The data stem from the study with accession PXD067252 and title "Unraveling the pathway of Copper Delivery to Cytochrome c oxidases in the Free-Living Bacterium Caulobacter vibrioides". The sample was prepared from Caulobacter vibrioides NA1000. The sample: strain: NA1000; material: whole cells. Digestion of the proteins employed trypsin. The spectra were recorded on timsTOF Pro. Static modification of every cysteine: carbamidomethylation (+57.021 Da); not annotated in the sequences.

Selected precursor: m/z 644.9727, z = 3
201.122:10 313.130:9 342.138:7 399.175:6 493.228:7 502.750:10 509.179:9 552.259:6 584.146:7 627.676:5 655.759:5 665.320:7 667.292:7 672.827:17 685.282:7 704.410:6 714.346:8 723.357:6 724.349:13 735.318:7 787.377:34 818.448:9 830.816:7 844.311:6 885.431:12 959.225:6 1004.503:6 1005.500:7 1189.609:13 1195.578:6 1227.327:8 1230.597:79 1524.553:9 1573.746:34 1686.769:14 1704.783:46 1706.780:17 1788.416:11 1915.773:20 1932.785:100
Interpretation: EVMGATNPEN[+0.9840]ADEGTIRK
Confidence: 85%
Also possible: anything else, 15%
Elemental formula: C78H129N23O32S | Share of listed intensity explained: 47% | Protein: Nucleoside diphosphate kinase (ndk, B8GW43) | Neutral mass: 1931.896 Da | Stretches of unproven order: E1-V2, G4-A5, P8-E9, N10-A11, D12-K18
Labelled peaks:
- 1230.597: y11
- 1704.783: y16
- 1573.746: y15
- 787.377: y15^2
- 672.827: y12^2
- 1686.769: y16-H2O
- 201.122: a2
- 502.750: y9^2
- 818.448: y7
- 714.346: y13-H2O^2
- 1005.500: y9 M+1
- 723.357: y13^2
- 399.175: b4-H2O
- 1004.503: y9